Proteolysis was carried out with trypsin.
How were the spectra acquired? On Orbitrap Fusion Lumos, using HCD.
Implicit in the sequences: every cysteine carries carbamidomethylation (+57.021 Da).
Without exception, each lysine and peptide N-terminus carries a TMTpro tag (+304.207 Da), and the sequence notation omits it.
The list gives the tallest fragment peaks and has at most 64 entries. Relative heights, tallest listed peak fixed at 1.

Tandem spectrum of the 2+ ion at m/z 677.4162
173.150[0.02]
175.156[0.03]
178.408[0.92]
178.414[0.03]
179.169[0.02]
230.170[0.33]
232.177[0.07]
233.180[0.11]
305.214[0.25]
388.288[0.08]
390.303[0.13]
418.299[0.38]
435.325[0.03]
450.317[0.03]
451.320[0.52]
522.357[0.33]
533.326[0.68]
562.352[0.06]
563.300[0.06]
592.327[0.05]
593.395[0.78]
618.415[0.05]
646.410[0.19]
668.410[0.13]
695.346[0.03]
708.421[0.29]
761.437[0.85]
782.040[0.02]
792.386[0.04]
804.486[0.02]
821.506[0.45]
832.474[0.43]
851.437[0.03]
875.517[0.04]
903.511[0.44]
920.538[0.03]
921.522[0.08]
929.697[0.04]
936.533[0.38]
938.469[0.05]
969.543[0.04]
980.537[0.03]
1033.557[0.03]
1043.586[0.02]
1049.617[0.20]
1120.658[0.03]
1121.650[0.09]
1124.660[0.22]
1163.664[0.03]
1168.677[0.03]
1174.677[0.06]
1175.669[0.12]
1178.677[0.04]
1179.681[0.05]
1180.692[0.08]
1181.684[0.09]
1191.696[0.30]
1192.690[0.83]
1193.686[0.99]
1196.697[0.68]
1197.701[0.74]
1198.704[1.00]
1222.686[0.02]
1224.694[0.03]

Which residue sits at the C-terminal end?
Lysine (K)

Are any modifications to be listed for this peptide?
None.

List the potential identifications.
LDLDAAK
Probability correct: 0.99
Other candidates: n/a

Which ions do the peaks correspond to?
cleaved tag 305.214 | a1+ 390.303 | b1+ 418.299 | y1+ 451.320 | y2+ 522.357 | b2+ 533.326 | y3+ 593.395 | a3+ 618.415 | b3+ 646.410 | precursor-H2O++ 668.410 | y4+ 708.421 | b4+ 761.437 | y5-NH3+ 804.486 | y5+ 821.506 | b5+ 832.474 | a6+ 875.517 | b6+ 903.511 | y6+ 936.533

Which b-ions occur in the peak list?
b1, b2, b3, b4, b5 and b6.

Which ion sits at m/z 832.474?
The signal at m/z 832.474 is annotated b5+: the first 5 residues (LDLDA), charge 1+.

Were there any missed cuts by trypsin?
No missed sites.

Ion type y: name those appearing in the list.
y1, y2, y3, y4, y5 and y6.